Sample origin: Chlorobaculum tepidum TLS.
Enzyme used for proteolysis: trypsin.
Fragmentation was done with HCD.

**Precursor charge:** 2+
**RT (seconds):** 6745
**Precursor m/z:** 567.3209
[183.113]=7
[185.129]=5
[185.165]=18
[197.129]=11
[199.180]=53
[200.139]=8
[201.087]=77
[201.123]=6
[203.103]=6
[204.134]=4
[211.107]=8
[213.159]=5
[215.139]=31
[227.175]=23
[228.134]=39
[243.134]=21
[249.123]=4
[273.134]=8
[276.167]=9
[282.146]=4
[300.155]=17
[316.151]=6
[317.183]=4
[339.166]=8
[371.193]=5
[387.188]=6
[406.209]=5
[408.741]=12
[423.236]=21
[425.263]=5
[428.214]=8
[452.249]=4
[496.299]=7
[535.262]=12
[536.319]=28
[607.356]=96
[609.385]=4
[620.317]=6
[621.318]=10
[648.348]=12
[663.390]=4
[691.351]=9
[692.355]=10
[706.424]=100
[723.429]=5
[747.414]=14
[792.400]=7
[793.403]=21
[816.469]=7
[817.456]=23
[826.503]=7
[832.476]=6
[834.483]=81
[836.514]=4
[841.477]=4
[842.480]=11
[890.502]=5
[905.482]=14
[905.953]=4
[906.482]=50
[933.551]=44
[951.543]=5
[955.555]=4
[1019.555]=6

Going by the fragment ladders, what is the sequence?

Precursor (2+) at m/z 567.3209: neutral mass 1132.627 Da.

Reading from the C-terminal end, the y series starts at water plus a proton (19.018):
y2 276.167: +257.149 = possibly E + K, or R + T (order not shown)
y3 423.236: +147.069 = F
y4 536.319: +113.083 = L/I
y5 607.356: +71.037 = A
y6 706.424: +99.068 = V
y7 834.483: +128.059 = Q
y8 933.551: +99.068 = V
From the last y ion up to MH+: 200.08 = possibly A + E (order not shown)

In the b series, reading runs from the N-terminus and begins at a proton (1.007):
b2 201.087: +200.080 = possibly A + E, or C + P (order not shown)
b3 300.155: +99.068 = V
b4 428.214: +128.059 = Q

So far the sequence reads [200.080 Da]VQVALF[257.149 Da], with masses in place of the unread parts. L = Leu or Ile.

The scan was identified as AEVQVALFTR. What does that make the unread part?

- AE: calculated 200.080, observed 200.080
- TR: calculated 257.149, observed 257.149
The whole peptide comes to 1132.624 Da, against 1132.627 measured.

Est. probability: 99%
Fragment assignments:
706.424 → y6
607.356 → y5
834.483 → y7
201.087 → b2
933.551 → y8
228.134 → int. VQ
536.319 → y4
817.456 → y7-17
423.236 → y3
300.155 → b3
408.741 → y7-18(2+)
276.167 → y2
200.139 → int. VQ-28
428.214 → b4
816.469 → y7-18
185.129 → int. AL
406.209 → y3-17
249.123 → int. FT
282.146 → b3-18